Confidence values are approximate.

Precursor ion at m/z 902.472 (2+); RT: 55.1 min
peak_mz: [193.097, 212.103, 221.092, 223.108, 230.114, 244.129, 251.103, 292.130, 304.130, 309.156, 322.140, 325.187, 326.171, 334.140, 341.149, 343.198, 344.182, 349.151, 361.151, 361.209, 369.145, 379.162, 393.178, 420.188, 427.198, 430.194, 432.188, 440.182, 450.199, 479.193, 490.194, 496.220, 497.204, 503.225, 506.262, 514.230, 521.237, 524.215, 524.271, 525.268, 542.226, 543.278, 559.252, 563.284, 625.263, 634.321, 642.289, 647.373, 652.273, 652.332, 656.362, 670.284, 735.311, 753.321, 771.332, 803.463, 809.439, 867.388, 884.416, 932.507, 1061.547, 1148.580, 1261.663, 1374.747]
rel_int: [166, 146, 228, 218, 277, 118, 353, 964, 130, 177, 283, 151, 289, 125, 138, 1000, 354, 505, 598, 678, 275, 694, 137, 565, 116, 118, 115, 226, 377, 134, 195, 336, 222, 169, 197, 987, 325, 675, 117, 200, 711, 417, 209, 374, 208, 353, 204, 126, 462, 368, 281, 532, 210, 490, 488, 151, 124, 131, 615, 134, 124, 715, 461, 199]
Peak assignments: 647.373 is y6; 803.463 is y8; 932.507 is y9; 1061.547 is y10; 1148.580 is y11; 1261.663 is y12; 1374.747 is y13; 809.439 is y15^2; 430.194 is b4; 543.278 is b5; 656.362 is b6; 343.198 is y3-NH3; 525.268 is b5-H2O; 521.237 is b10-NH3^2; 244.129 is int GVS
What it could be: {"ADDKLISEEGVSSLNVK": 0.99}
Modifications: none
Intensity explained: 21%
Bond coverage: 8 of 16
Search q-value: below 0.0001
Measured neutral mass: 1802.929 Da

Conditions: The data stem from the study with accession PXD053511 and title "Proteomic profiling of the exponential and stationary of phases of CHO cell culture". The sample originates from Cricetulus griseus. Proteolysis was carried out with trypsin. These are HCD spectra acquired on Orbitrap Eclipse.